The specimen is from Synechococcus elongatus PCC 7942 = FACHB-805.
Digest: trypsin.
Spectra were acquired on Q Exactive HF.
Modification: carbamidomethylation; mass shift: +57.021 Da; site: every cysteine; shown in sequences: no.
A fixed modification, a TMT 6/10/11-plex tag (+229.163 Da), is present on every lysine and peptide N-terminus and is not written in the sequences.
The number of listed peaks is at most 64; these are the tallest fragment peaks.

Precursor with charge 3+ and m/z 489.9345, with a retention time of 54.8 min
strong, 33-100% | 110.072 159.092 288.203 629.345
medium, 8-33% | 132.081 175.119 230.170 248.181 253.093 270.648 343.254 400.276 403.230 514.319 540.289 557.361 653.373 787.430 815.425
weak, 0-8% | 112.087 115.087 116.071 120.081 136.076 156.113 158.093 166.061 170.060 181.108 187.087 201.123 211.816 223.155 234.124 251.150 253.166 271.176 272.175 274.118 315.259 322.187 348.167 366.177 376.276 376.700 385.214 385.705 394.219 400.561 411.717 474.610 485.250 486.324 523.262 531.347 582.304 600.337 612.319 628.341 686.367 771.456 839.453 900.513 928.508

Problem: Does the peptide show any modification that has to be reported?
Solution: No, none to report.

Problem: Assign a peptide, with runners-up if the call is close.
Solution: IGNDWIHDLR - very strong

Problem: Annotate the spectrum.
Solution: 175.119 (y1+); 288.203 (y2+); 403.230 (y3+); 540.289 (y4+); 270.648 (y4++); 653.373 (y5+); 839.453 (y6+); 343.254 (b1+); 400.276 (b2+); 514.319 (b3+); 629.345 (b4+); 815.425 (b5+); 928.508 (b6+); 158.093 (y1-NH3+); 271.176 (y2-NH3+); 523.262 (y4-NH3+); 411.717 (y6-NH3++); 612.319 (b4-NH3+); 315.259 (a1+); 486.324 (a3+); 787.430 (a5+); 900.513 (a6+); 223.155 (IH-CO internal); 251.150 (IH internal); 253.093 (HD internal); 366.177 (IHD internal); 110.072 (immonium H); 112.087 (immonium R-NH3); 159.092 (immonium W); 230.170 (intact tag)

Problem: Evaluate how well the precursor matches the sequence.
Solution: m/z (calc) = 489.9350; error = -1.1 ppm.

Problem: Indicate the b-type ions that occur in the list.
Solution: b1, b2, b3, b4, b5 and b6.

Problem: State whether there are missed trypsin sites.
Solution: None.

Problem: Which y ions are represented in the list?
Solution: y1, y2, y3, y4, y5 and y6.